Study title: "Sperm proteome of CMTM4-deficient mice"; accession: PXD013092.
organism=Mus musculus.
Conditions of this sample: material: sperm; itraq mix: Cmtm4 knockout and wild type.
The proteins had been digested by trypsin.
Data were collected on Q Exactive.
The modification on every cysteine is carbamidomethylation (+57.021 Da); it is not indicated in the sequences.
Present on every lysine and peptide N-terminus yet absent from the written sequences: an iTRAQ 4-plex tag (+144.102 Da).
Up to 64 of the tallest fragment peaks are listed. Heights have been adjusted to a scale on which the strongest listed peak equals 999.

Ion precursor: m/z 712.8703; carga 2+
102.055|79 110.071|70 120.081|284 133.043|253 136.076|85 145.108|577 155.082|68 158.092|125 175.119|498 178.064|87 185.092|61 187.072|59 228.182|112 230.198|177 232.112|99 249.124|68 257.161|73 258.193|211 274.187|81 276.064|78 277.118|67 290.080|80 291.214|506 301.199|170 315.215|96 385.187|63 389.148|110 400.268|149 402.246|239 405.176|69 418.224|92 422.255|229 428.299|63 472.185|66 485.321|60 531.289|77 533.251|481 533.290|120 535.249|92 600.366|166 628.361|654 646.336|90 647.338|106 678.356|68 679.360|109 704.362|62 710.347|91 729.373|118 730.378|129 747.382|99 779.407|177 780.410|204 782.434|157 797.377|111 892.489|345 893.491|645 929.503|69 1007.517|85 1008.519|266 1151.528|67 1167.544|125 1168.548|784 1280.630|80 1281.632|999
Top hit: LCDLTFEQVR
Certainty: almost certain, 99%
Modified residues: only the fixed ones; Intensity explained: 39%; Bond coverage: 9 of 9; Taxon: Mus musculus; Neutral mass: 1423.726 Da
Identified fragments:
102.055|79(immonium E) 110.071|70(n/a) 120.081|284(immonium F) 133.043|253(immonium C(cam)) 136.076|85(n/a) 145.108|577(tag ion) 155.082|68(n/a) 158.092|125(y(1)-NH3) 175.119|498(y(1)) 178.064|87(n/a) 185.092|61(n/a) 187.072|59(n/a) 228.182|112(n/a) 230.198|177(a(1)) 232.112|99(n/a) 249.124|68(n/a) 257.161|73(y(2)-NH3) 258.193|211(b(1)) 274.187|81(y(2)) 276.064|78(n/a) 277.118|67(n/a) 290.080|80(n/a) 291.214|506(n/a) 301.199|170(n/a) 315.215|96(n/a) 385.187|63(n/a) 389.148|110(int(CDL)) 400.268|149(n/a) 402.246|239(y(3)) 405.176|69(int(FEQ)) 418.224|92(b(2)) 422.255|229(n/a) 428.299|63(n/a) 472.185|66(n/a) 485.321|60(n/a) 531.289|77(y(4)) 533.251|481(b(3)) 533.290|120(n/a) 535.249|92(n/a) 600.366|166(n/a) 628.361|654(n/a) 646.336|90(b(4)) 647.338|106(n/a) 678.356|68(y(5)) 679.360|109(n/a) 704.362|62(precursor-NH3++) 710.347|91(n/a) 729.373|118(b(5)-H2O) 730.378|129(n/a) 747.382|99(b(5)) 779.407|177(y(6)) 780.410|204(n/a) 782.434|157(n/a) 797.377|111(n/a) 892.489|345(y(7)) 893.491|645(n/a) 929.503|69(n/a) 1007.517|85(y(8)) 1008.519|266(n/a) 1151.528|67(n/a) 1167.544|125(y(9)) 1168.548|784(n/a) 1280.630|80(n/a) 1281.632|999(n/a)